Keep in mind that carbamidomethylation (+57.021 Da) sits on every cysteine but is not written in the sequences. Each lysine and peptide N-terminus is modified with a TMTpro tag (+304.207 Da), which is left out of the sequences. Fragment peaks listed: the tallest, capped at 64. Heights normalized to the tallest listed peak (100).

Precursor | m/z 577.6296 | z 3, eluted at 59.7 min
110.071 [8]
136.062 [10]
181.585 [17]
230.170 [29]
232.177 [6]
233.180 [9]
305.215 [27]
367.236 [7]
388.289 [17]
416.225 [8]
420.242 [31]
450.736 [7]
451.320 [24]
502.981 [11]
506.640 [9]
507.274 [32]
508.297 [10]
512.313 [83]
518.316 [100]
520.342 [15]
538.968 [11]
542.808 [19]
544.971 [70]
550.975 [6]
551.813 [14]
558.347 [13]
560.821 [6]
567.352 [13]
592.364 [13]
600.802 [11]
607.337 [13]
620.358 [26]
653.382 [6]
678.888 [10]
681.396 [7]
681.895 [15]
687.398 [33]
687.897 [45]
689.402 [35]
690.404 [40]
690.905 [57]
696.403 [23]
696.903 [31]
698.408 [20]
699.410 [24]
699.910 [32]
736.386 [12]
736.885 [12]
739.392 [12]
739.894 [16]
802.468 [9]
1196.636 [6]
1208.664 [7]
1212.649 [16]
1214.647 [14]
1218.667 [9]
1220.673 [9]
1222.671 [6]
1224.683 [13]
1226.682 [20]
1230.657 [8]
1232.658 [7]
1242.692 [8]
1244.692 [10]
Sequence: DSIIS(ph)GRS(ph)K - near certain
Precursor error: +0.4 ppm; Share of listed intensity explained: 23%; Bond coverage: 5 of 8; Precursor neutral mass: 1729.867 Da; Stretches of unproven order: I4-S5, G6-S8
Labelled peaks:
tag ion: 305.215
y4-98(2+): 367.236
y4(2+): 416.225
b1: 420.242
y5-98(2+): 450.736
y1: 451.320
b2: 507.274
b7-98(2+): 508.297
y2-98: 520.342
prec-98(3+): 544.971
a3: 592.364
y8-98(2+): 607.337
b3: 620.358
b5-98: 802.468

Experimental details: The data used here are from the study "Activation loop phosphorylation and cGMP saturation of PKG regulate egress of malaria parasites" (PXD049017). Sample organism: Plasmodium falciparum 3D7. Saponin-lysed schizonts, urea extraction, LysC/trypsin digestion, TMTpro 18-plex labelling, SMOAC (TiO2 and Fe-NTA) phosphopeptide enrichment, high-pH reversed-phase fractionation; nanoLC on 50 cm EASY-Spray column, Orbitrap DDA with HCD MS2 and SPS MS3. Sample conditions: strain: 3D7; material: schizonts; treatment: compound 2 for 2 h then washout for 15 min; extract: phosphopeptides (SMOAC TiO2 and Fe-NTA), high pH reversed-phase fraction; tmt mix: PKG-GFP control, pkg T695A and pkg T695E lines (rapamycin treated), 3 biological x 2 technical replicates; fraction: 4. The peptides result from digestion with trypsin. Fragmentation by HCD; spectra measured on Orbitrap Eclipse.